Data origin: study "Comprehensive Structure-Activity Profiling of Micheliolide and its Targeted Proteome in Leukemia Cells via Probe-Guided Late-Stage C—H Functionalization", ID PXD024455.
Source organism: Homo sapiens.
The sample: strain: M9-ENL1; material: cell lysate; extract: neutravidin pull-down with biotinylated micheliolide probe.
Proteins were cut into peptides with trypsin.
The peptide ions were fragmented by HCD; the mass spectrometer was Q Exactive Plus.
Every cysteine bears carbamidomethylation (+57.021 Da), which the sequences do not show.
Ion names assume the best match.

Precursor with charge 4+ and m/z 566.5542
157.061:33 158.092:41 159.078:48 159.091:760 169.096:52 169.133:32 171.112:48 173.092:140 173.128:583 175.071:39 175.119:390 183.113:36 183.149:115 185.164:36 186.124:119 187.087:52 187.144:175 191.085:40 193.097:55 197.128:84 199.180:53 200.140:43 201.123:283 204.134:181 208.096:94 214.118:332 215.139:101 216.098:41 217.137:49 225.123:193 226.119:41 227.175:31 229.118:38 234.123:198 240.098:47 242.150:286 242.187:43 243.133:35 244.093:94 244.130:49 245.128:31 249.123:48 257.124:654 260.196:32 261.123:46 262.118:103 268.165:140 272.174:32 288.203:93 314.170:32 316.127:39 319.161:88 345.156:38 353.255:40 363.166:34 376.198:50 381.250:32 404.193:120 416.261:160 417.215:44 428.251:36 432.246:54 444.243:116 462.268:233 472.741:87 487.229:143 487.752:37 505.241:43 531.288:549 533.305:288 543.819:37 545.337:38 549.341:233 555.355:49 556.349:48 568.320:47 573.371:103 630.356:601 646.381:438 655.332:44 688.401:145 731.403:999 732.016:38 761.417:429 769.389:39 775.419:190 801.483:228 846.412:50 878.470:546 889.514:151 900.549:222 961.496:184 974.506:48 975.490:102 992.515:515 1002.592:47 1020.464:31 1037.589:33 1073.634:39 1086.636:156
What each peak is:
158.092  y1-NH3
175.119  y1
225.123  b2-NH3
242.150  b2
245.128  y2-NH3
314.170  LEA internal
428.251  DAKL internal
462.268  y4
533.305  y5
646.381  y6
761.417  y7
889.514  y8
992.515  b19-H2O^2
1002.592  y9
1073.634  y10
Call: IQSSSMDAKLEALKDLASLSR (0.90)
Modified residues: none; Formula: C95H167N27O34S; Calculated mass: 2262.1889 Da; Mass error: -0.6 ppm; Backbone bonds with an ion: 9 of 20; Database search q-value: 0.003; Measured neutral mass: 2262.188 Da; Residues whose order the peaks leave open: I1-Q2, S3-E11, S18-S20